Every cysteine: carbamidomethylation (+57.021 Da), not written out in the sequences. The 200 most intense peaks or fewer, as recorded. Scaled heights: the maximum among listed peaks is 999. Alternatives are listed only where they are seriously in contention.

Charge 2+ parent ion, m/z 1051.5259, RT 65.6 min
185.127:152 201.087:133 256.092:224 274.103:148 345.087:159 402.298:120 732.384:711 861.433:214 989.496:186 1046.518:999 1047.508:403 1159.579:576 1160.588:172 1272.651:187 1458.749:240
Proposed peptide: DASVAEAWLLGQEPYLSSR[+10.0083] (confidence 90%)
Modifications: a heavy SILAC label on R19 | Precursor mass error: +0.8 ppm | Matched intensity: 81% | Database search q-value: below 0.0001 | Source protein: Spectrin beta chain, non-erythrocytic 1 (SPTBN1, Q01082) | Location: 2025-2043 | Order taken from the database: D1-S3, V4-A7, W8-L9, P14-S18
What each peak is: 185.127 y(1); 201.087 int. AE; 256.092 b(3)-H2O; 274.103 b(3); 732.384 y(6); 861.433 y(7); 989.496 y(8); 1046.518 y(9); 1159.579 y(10); 1160.588 y(10) isotope; 1458.749 y(12)

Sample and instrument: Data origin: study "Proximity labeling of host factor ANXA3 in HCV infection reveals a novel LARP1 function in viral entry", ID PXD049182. Protein cleavage by trypsin. Which instrument and fragmentation? Q Exactive and HCD.